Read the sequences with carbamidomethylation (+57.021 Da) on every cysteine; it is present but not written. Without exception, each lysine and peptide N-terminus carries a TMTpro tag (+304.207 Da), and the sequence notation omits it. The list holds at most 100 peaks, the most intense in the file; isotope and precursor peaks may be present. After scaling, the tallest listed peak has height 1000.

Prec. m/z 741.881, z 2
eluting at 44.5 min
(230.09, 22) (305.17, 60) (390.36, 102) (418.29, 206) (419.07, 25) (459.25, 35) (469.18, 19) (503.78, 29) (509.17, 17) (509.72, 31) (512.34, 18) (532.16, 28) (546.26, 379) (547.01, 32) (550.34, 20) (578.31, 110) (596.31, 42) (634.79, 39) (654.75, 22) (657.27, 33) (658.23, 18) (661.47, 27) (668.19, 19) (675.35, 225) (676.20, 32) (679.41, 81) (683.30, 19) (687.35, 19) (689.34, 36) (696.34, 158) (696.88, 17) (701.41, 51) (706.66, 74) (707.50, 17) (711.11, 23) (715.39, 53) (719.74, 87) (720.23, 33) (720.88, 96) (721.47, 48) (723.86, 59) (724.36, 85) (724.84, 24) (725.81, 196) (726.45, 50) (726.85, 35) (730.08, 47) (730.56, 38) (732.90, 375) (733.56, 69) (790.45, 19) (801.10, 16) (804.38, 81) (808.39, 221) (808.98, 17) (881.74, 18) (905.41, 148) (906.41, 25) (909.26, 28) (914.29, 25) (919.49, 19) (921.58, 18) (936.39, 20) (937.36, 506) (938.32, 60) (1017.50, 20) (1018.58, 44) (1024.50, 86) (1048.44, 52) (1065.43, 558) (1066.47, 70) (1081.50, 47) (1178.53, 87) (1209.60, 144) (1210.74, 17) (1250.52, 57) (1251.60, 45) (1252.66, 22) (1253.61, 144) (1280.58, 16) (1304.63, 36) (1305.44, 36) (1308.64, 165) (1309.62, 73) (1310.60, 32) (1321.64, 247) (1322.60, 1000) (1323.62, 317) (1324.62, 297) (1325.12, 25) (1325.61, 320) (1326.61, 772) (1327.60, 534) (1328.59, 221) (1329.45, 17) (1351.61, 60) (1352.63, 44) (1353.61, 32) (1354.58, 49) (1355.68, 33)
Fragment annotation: a1 (390.36), b1 (418.29), y4 (459.25), y5 (546.26), a2 (550.34), b2 (578.31), y6-H2O (657.27), b3-H2O (661.47), y6 (675.35), y6 iso1 (676.20), b3 (679.41), precursor-H2O++ (732.90), y7 (804.38), b4 (808.39), y8 (905.41), y8 iso1 (906.41), b5 (937.36), b5 iso1 (938.32), b6 (1024.50), y9-NH3 (1048.44), y9 (1065.43), y9 iso1 (1066.47), b7 (1081.50), b8 (1209.60), b8 iso1 (1210.74), b9 (1308.64), b9 iso1 (1309.62)
Ranked matches:
1) LCTEESGQVR (0.99)
Elemental formula: C54[13C]7H104N16[15N]2O22S; Monoisotopic mass: 1481.7469 Da; Bond coverage: 9 of 9; Measured neutral mass: 1481.747 Da; Order not fixed by the main ion series: none

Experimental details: Material from Streptomyces formicae was analysed. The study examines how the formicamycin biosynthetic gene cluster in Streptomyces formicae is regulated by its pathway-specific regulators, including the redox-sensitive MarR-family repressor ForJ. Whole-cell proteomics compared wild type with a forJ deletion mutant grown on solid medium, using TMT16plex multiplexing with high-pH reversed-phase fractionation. The peptides result from digestion with trypsin. How were the spectra acquired? On Orbitrap Eclipse, using CID. Fragment masses are of low resolution, good to about 0.5 m/z.